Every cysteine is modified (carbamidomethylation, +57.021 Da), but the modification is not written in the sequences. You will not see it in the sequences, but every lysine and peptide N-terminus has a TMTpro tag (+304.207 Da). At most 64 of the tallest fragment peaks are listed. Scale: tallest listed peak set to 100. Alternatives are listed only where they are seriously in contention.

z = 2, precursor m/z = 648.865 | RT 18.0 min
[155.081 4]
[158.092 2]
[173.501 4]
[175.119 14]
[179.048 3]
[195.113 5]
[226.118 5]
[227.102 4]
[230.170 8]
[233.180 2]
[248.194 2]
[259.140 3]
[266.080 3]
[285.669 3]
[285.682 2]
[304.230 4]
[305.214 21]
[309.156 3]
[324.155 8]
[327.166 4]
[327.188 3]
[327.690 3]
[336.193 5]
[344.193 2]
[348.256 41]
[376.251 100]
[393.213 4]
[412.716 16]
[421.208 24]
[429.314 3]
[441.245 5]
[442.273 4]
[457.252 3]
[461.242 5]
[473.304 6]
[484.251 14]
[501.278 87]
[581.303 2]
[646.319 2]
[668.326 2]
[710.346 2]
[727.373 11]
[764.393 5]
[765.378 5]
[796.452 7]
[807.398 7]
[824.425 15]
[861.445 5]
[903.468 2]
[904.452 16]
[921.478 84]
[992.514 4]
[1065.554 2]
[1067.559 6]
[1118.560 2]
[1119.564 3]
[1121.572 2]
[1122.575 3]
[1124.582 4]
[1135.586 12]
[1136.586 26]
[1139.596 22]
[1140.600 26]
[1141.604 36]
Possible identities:
1. APPPEPGATR (99%)
Matched intensity: 68%
Backbone bonds with an ion: 5 of 9
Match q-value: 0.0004
Protein match: Ran-binding protein 3 (Ranbp3, A0A8I5ZVI9)
Location: 550-559
Protein's organism: Rattus norvegicus
Order taken from the database: P4-E5, P6-T9
Fragment matches: 376.251 [b1], 501.278 [y5], 921.478 [y9], 348.256 [a1], 421.208 [internal PPPE], 305.214 [whole tag], 904.452 [y9-NH3], 412.716 [y8++], 824.425 [y8], 484.251 [y5-NH3], 175.119 [y1], 727.373 [y7], 324.155 [internal PPE], 796.452 [b5], 807.398 [y8-NH3], 473.304 [b2], 195.113 [internal PP], 461.242 [y9++], 226.118 [internal PGA], 227.102 [internal PE], 155.081 [internal PG], 327.166 [internal PGAT], 259.140 [y2-NH3], 158.092 [y1-NH3], 903.468 [y9-H2O], 710.346 [y7-NH3]

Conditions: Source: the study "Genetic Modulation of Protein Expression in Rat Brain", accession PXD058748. The biological source of the sample is Rattus norvegicus. Protease for the digest: trypsin. Instrument: Orbitrap Fusion; fragmentation: HCD.